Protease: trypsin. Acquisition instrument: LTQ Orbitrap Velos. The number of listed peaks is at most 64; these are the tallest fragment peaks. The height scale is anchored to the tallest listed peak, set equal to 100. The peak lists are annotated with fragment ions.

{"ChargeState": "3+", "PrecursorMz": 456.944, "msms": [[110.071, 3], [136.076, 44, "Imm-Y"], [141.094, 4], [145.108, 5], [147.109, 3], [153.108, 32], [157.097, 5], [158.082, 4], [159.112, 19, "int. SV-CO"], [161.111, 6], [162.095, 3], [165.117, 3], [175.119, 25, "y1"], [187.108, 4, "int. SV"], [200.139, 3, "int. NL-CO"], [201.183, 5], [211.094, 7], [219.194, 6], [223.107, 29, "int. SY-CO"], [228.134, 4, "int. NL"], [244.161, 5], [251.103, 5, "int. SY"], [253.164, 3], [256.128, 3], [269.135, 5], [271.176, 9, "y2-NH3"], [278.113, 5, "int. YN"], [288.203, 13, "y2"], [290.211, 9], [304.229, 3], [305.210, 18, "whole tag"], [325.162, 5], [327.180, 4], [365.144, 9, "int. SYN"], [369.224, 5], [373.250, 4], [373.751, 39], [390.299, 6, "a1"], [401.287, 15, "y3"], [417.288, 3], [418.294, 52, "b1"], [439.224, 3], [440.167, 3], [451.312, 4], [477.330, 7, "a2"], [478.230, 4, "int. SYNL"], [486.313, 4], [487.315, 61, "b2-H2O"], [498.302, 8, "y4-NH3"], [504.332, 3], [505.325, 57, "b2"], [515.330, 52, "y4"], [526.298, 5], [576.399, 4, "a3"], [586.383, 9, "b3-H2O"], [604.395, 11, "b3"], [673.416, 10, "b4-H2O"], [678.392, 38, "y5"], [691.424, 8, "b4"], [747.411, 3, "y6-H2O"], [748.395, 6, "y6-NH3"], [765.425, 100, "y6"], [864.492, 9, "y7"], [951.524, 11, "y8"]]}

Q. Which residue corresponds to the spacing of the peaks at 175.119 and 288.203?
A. The gap comes to 113.084. The residue that fits is leucine or isoleucine (L/I), residue mass 113.084.

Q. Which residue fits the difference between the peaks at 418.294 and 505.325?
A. The distance between the peaks is 87.031, which fits the residue mass of serine (S), 87.032.

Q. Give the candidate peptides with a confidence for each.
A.
1) [iTRAQ8plex]-LSVSYNLLR (0.99)

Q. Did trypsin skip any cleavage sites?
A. Missed cleavages: none.

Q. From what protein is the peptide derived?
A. L domain-like protein (PHATRDRAFT_49670, B7GBE3), residues 259 to 267.

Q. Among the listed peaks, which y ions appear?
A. y1, y2, y3, y4, y5, y6, y7 and y8.

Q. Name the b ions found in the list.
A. b1, b2, b3 and b4.